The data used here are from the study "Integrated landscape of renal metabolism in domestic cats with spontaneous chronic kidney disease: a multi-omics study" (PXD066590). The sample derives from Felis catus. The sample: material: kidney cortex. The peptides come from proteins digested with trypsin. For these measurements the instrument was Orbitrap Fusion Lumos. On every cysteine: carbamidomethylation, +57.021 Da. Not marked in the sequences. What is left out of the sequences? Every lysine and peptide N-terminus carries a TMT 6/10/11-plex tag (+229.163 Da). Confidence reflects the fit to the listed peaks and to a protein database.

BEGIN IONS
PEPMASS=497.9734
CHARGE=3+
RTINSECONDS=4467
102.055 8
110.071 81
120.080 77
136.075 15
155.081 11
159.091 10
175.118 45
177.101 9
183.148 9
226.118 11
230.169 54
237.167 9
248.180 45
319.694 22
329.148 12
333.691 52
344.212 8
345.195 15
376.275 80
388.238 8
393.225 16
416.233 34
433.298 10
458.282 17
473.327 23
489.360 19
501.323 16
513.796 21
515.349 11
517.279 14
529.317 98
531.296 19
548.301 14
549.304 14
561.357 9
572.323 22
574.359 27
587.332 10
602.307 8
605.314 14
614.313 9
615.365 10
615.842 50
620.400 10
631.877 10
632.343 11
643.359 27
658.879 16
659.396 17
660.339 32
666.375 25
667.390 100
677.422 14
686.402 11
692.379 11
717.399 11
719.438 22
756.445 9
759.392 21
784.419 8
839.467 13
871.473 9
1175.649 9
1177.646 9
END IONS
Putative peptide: DLNALGFKR
Probability: 0.99
PTMs: only the fixed ones
Precursor error: +0.6 ppm
Intensity explained: 24%
Bonds covered: 6 of 8
From protein: Long-chain-fatty-acid--CoA ligase ACSBG1 (ACSBG1, A0ABI7Z3X1)
Protein positions: 186-194
Organism: Felis catus
Observed mass: 1490.898 Da
Ion assignments:
mz,ion
120.080,imm. F
175.118,y1
230.169,whole tag
345.195,b1
458.282,b2
515.349,y2-NH3
572.323,b3
574.359,y8(2+)
615.365,a4
643.359,b4
659.396,b8(2+)
719.438,y4-NH3
756.445,b5